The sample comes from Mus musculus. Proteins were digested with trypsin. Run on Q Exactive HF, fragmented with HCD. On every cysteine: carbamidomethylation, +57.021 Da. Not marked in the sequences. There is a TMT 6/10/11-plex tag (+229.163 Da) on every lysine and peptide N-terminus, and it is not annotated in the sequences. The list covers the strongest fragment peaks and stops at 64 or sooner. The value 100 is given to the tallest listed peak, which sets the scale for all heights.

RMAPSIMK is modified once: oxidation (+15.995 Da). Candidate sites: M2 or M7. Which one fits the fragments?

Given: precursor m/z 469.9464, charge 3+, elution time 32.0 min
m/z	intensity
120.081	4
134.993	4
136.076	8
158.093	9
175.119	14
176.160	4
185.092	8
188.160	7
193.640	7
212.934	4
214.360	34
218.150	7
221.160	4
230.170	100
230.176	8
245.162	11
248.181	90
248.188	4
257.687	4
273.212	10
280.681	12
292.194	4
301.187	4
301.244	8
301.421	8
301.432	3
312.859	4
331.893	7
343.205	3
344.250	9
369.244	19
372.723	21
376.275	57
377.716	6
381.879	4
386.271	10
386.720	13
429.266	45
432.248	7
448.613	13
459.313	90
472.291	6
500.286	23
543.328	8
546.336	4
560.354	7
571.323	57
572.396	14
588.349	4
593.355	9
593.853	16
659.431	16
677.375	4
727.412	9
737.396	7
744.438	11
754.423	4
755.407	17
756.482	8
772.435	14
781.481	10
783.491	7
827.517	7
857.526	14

RMAPSIM(+15.99)K, modified at M7. b(5)^2+ at 386.720, b(3) at 588.349 and b(5) at 772.435 can be matched with the modification on M7, but not with it on M2.

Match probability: 99%
Marked peaks: b(1)^2+ = 193.640; intact tag = 230.170; b(4)^2+ = 343.205; y(1) = 376.275; b(5)-H2O^2+ = 377.716; b(1) = 386.271; b(5)^2+ = 386.720; p-CH4SO^3+ = 448.613; y(2)-CH4SO = 459.313; b(2)-NH3 = 500.286; a(3) = 560.354; b(3)-NH3 = 571.323; y(3)-CH4SO = 572.396; b(3) = 588.349; y(4)-CH4SO = 659.431; a(5) = 744.438; b(5)-H2O = 754.423; b(5)-NH3 = 755.407; y(5)-CH4SO = 756.482; b(5) = 772.435; y(6)-CH4SO = 827.517